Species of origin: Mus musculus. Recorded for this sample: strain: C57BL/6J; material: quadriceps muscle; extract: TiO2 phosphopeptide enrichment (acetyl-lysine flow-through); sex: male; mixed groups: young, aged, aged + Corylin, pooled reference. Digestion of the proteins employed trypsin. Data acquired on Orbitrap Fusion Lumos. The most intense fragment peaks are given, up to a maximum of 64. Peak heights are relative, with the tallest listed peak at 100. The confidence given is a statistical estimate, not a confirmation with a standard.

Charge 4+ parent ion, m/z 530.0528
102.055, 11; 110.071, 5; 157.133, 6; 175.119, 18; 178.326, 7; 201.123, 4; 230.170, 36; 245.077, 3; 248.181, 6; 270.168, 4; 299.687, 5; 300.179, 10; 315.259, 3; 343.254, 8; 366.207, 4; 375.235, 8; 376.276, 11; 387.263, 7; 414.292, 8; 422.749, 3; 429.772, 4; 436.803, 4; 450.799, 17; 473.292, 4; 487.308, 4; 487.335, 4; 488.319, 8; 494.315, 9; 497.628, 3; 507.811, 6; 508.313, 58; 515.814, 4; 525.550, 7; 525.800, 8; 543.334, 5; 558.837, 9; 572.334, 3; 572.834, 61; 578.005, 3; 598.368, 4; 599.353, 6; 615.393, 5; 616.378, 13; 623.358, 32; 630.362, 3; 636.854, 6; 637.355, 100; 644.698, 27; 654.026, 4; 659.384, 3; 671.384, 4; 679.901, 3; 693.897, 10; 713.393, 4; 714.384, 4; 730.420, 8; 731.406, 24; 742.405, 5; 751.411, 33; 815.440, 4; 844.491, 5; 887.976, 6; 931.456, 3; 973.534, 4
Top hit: [+229.1629]-IAEK[+229.1629]DEEIDQLK[+72.0211]R (75%); alternatively anything else (25%)
Fragment matches: 102.055 is immonium E, 175.119 is y1, 230.170 is cleaved tag, 245.077 is internal DE, 300.179 is y4-NH3^2+, 315.259 is a1, 343.254 is b1, 366.207 is y5^2+, 375.235 is y2, 414.292 is b2, 422.749 is y6^2+, 450.799 is b4^2+, 473.292 is internal K[+229.1629]D, 487.308 is internal EK[+229.1629], 488.319 is y3, 508.313 is b5^2+, 525.550 is parent-H2O^4+, 525.800 is parent-NH3^4+, 543.334 is b3, 572.834 is b6^2+, 598.368 is y4-H2O, 599.353 is y4-NH3, 616.378 is y4, 637.355 is b7^2+, 693.897 is b8^2+, 713.393 is y5-H2O, 714.384 is y5-NH3, 731.406 is y5, 742.405 is b9-H2O^2+, 751.411 is b9^2+, 815.440 is b10^2+, 844.491 is y6, 887.976 is y12^2+, 973.534 is y7